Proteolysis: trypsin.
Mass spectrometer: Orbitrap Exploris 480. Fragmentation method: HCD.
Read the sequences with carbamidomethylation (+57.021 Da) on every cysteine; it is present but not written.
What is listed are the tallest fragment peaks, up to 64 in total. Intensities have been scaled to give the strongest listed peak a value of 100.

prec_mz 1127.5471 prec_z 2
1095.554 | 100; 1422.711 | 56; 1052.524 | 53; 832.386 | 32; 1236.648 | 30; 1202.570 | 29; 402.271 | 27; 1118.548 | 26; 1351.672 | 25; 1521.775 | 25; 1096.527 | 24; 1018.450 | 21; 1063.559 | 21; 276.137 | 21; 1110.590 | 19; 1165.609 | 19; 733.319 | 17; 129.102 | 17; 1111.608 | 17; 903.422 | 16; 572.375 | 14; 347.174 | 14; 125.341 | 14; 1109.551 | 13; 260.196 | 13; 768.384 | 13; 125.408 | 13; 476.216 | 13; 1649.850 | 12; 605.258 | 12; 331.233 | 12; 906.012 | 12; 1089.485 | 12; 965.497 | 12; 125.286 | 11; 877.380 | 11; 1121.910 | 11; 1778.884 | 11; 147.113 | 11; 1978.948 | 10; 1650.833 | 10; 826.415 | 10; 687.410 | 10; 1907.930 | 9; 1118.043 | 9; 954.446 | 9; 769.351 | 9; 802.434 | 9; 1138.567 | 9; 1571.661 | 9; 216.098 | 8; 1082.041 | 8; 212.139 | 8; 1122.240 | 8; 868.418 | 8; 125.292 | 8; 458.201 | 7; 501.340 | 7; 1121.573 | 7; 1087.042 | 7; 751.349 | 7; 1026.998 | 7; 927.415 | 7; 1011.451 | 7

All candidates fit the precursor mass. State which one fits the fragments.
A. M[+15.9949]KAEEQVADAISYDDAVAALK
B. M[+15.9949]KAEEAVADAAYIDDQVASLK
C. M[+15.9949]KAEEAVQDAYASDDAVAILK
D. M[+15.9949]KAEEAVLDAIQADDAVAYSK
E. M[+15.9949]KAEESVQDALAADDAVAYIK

It's A: M[+15.9949]KAEEQVADAISYDDAVAALK.

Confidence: almost certain
Peak assignments: 129.102 -> y1-H2O; 147.113 -> y1; 212.139 -> b2-CH4SO; 260.196 -> y2; 276.137 -> b2; 331.233 -> y3; 347.174 -> b3; 402.271 -> y4; 476.216 -> b4; 501.340 -> y5; 572.375 -> y6; 605.258 -> b5; 733.319 -> b6; 768.384 -> b7-CH4SO; 802.434 -> y8; 832.386 -> b7; 877.380 -> b16++; 903.422 -> b8; 954.446 -> b9-CH4SO; 965.497 -> y9; 1018.450 -> b9; 1052.524 -> y10; 1089.485 -> b10; 1095.554 -> prec-CH4SO++; 1118.548 -> prec-H2O++; 1138.567 -> b11-CH4SO; 1165.609 -> y11; 1202.570 -> b11; 1236.648 -> y12; 1351.672 -> y13; 1422.711 -> y14; 1521.775 -> y15; 1649.850 -> y16; 1778.884 -> y17; 1907.930 -> y18; 1978.948 -> y19